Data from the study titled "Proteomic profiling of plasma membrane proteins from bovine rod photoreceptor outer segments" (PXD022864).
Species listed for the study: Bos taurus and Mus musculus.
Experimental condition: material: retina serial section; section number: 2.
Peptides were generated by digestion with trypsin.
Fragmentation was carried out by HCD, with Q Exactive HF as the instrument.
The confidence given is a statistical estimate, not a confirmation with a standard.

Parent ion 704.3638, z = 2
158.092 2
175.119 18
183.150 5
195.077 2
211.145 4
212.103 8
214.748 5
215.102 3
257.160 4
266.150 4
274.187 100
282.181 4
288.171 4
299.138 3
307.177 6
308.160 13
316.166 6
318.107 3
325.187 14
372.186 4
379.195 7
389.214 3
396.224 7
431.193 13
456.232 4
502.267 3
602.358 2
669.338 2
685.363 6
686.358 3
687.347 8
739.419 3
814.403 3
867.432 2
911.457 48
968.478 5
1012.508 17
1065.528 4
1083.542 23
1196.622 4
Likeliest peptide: NPLATPEGTGPTPR (prob. 0.99)
Theoretical neutral mass: 1406.7154 Da; Precursor mass error: -1.7 ppm; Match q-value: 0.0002; From protein: Retinitis pigmentosa 1-like 1 protein (Rp1l1, Q8CGM2); Protein positions: 429-442; Measured neutral mass: 1406.713 Da
Interpreted peaks: 175.119 [y1], 685.363 [y7], 814.403 [y8], 911.457 [y9], 456.232 [y9^2], 1012.508 [y10], 1083.542 [y11], 1196.622 [y12], 212.103 [b2], 325.187 [b3], 396.224 [b4], 158.092 [y1-NH3], 1065.528 [y11-H2O], 195.077 [b2-NH3], 307.177 [b3-H2O], 308.160 [b3-NH3], 379.195 [b4-NH3], 183.150 [internal PL-CO], 211.145 [internal PL], 282.181 [internal PLA]